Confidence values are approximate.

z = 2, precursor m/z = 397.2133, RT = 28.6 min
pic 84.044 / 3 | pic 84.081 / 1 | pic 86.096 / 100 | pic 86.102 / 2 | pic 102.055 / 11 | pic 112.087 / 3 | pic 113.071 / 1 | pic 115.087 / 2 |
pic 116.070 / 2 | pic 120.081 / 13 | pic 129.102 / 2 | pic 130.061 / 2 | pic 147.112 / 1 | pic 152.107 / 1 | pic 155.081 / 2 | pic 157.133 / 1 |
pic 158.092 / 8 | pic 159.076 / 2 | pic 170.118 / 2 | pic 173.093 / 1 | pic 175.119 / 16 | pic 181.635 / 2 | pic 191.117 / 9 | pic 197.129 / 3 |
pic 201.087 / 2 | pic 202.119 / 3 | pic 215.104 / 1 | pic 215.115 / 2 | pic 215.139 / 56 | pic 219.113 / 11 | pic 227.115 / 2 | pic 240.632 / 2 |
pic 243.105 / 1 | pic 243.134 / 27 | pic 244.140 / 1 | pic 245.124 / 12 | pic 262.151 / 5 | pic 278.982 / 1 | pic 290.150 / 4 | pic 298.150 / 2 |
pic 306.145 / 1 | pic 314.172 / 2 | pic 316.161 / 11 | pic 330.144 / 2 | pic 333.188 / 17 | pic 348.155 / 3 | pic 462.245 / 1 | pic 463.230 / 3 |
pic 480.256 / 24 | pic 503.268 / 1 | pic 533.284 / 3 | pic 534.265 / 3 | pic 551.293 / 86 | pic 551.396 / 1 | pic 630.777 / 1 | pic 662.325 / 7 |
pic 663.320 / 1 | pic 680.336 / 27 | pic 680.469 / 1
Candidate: LEAFASR [confident]
Modified residues: none; Formula: C35H56N10O11; Theoretical neutral mass: 792.4130 Da; Error: -1.2 ppm; Matched intensity: 92%; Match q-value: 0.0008
Fragment annotation:
84.044 imm(E-18)
86.096 imm(L/I)
102.055 imm(E)
112.087 imm(R-17)
120.081 imm(F)
158.092 y1-17
159.076 int(AS)
173.093 int(EA-28)
175.119 y1
191.117 int(AF-28)
201.087 int(EA)
215.139 a2
219.113 int(AF)
240.632 y4^2+
243.134 b2
244.140 y2-18
245.124 y2-17
262.151 y2
290.150 int(AFA)
306.145 int(FAS)
314.172 b3
316.161 y3-17
330.144 int(EAF-18)
333.188 y3
348.155 int(EAF)
462.245 y4-18
463.230 y4-17
480.256 y4
533.284 y5-18
534.265 y5-17
551.293 y5
662.325 y6-18
680.336 y6

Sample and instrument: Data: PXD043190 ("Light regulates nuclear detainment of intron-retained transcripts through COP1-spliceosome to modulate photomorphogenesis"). Species of origin: Arabidopsis thaliana. Proteolysis was carried out with trypsin. Instrument: Orbitrap Fusion (fragmentation by HCD).